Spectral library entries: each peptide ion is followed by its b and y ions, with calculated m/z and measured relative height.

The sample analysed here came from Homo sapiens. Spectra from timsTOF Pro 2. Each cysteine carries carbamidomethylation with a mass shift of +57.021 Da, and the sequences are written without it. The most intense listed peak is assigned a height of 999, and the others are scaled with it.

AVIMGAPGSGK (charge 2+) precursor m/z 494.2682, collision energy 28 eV
204.134	78	y(2)
284.197	123	b(3)
291.166	139	y(3)
348.188	52	y(4)
415.237	93	b(4)
445.241	988	y(5)
472.259	74	b(5)
516.278	247	y(6)
573.299	839	y(7)
697.370	14	b(8)
704.340	999	y(8)
784.402	50	b(9)
817.424	701	y(9)
916.492	50	y(10)

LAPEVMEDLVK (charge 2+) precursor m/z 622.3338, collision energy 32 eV
246.181	89	y(2)
282.181	135	b(3)
359.265	171	y(3)
411.224	57	b(4)
474.292	169	y(4)
510.292	62	b(5)
603.335	436	y(5)
641.333	130	b(6)
734.375	645	y(6)
770.375	85	b(7)
833.444	999	y(7)
885.402	137	b(8)
962.486	587	y(8)
1059.539	706	y(9)
1097.555	100	b(10)
1130.576	126	y(10)

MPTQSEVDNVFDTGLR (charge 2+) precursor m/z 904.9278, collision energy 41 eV
229.101	805	b(2)
330.148	417	b(3)
446.272	999	y(4)
458.207	669	b(4)
545.239	553	b(5)
561.299	592	y(5)
674.281	534	b(6)
708.367	359	y(6)
773.350	562	b(7)
807.436	630	y(7)
888.377	427	b(8)
921.479	262	y(8)
1002.420	107	b(9)
1036.506	679	y(9)
1101.488	407	b(10)
1135.574	213	y(10)
1248.557	204	b(11)
1264.617	466	y(11)
1351.649	679	y(12)
1464.631	97	b(13)
1580.755	213	y(14)

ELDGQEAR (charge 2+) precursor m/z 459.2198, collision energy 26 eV
246.156	999	y(2)
375.199	867	y(3)
503.257	566	y(4)
543.241	530	b(5)
560.279	325	y(5)
672.284	120	b(6)
675.306	602	y(6)
788.390	518	y(7)

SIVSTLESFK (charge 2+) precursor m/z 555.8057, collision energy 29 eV
294.181	182	y(2)
300.192	412	b(3)
510.256	554	y(4)
623.340	344	y(5)
724.388	736	y(6)
811.420	999	y(7)
910.488	587	y(8)

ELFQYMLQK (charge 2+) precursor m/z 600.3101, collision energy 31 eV
243.134	180	b(2)
275.171	183	y(2)
388.255	416	y(3)
390.202	422	b(3)
518.261	248	b(4)
519.296	490	y(4)
681.324	236	b(5)
682.359	999	y(5)
810.418	571	y(6)
812.365	90	b(6)
925.449	93	b(7)
957.486	748	y(7)
1053.507	31	b(8)
1070.570	136	y(8)

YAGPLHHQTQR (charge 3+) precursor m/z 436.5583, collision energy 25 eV
235.108	111	b(2)
292.129	117	b(3)
303.178	57	y(2)
335.175	226	y(5)++
403.704	170	y(6)++
404.225	133	y(3)
452.725	137	b(8)++
460.246	129	y(7)++
502.266	133	b(5)
508.773	369	y(8)++
532.284	131	y(4)
537.284	659	y(9)++
567.278	70	b(10)++
572.802	999	y(10)++
639.325	55	b(6)
669.343	484	y(5)
776.384	119	b(7)
806.402	222	y(6)
919.486	142	y(7)

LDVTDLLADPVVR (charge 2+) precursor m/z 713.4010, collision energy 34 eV
328.187	187	b(3)
429.234	123	b(4)
470.309	198	y(4)
544.261	326	b(5)
585.336	144	y(5)
656.373	999	y(6)
657.345	180	b(6)
769.457	347	y(7)
770.429	82	b(7)
841.467	149	b(8)
882.541	128	y(8)
956.494	177	b(9)
997.568	234	y(9)
1098.615	157	y(10)
1197.684	67	y(11)
1312.711	28	y(12)

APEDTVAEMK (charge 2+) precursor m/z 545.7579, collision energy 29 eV
278.153	298	y(2)
298.140	217	b(3)
407.196	260	y(3)
413.167	65	b(4)
478.233	597	y(4)
514.214	237	b(5)
577.301	308	y(5)
613.283	298	b(6)
678.349	629	y(6)
684.320	133	b(7)
793.376	820	y(7)
813.362	698	b(8)
922.419	999	y(8)
944.403	136	b(9)
1019.471	149	y(9)

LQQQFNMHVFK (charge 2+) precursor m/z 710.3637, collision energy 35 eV
242.150	958	b(2)
294.181	433	y(2)
498.267	360	b(4)
530.309	381	y(4)
645.336	412	b(5)
775.392	999	y(6)
890.419	711	b(7)
922.460	639	y(7)
1027.478	463	b(8)
1050.519	288	y(8)
1126.546	278	b(9)
1178.578	360	y(9)
1273.615	639	b(10)
1306.636	216	y(10)

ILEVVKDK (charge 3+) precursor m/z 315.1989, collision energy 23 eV
262.140	874	y(2)
356.218	493	b(3)
359.211	624	y(6)++
390.235	985	y(3)
489.303	493	y(4)
588.372	999	y(5)
717.414	486	y(6)